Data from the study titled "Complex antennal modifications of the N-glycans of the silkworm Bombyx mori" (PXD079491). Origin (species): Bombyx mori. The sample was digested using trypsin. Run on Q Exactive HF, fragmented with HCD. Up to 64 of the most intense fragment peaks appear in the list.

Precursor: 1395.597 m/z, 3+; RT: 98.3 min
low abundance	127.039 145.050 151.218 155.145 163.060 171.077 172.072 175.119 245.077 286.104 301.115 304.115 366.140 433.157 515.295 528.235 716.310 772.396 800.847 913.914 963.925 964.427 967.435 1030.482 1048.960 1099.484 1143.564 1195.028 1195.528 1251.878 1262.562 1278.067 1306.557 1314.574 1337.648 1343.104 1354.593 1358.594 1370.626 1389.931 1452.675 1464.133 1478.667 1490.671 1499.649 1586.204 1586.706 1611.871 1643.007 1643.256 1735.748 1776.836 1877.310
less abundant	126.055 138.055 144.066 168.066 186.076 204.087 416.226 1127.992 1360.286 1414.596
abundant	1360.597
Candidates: {"STDEPSVEDEVAVSEENNPSEDGSETNGHIEEEQVPSGR": "90%"}
Elemental formula: C167H258N48O78
Cleavages seen: 11 of 38
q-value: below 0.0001
Species: Bombyx mori
Order taken from the database: S1-D3, P5-V7, E8-V13, S14-N27, G28-H29, E33-Q34, P36-G38
Assigned peaks:
171.077: b2-H2O
175.119: y1
286.104: b3-H2O
304.115: b3
416.226: y4
433.157: b4
515.295: y5
716.310: b7
772.396: y7
1030.482: y9
1143.564: y10
1337.648: y12
1358.594: b13
1389.931: p-NH3^3+